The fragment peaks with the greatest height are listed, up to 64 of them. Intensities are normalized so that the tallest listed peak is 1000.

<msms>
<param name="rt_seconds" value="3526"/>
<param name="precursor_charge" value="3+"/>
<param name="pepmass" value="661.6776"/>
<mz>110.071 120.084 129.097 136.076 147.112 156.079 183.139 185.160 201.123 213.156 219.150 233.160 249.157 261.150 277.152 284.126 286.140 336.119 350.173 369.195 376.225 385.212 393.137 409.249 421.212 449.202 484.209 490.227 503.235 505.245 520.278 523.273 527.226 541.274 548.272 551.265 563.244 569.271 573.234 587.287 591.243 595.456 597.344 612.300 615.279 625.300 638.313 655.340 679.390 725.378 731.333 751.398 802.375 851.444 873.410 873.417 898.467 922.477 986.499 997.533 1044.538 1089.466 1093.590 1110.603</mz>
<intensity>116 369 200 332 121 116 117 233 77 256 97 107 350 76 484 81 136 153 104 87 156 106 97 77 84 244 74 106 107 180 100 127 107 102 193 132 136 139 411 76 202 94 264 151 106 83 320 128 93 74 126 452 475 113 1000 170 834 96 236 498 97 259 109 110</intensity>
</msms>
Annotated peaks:
873.410 b8
898.467 y7
997.533 y8
802.375 b7
751.398 y6
136.076 immonium Y
638.313 y5
986.499 b9
505.245 b4
731.333 b6
147.112 y1
1110.603 y9
1093.590 y9-NH3
490.227 internal FIND
409.249 y3
Ranked matches:
- NFKDPEAAIVFINDYVK: very high, 99%
Mass error: -2.0 ppm | Matched intensity: 40% | Bond coverage: 10 of 16 | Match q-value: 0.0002 | Specificity: one end was not made by the enzyme

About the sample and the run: The proteins were cleaved with trypsin.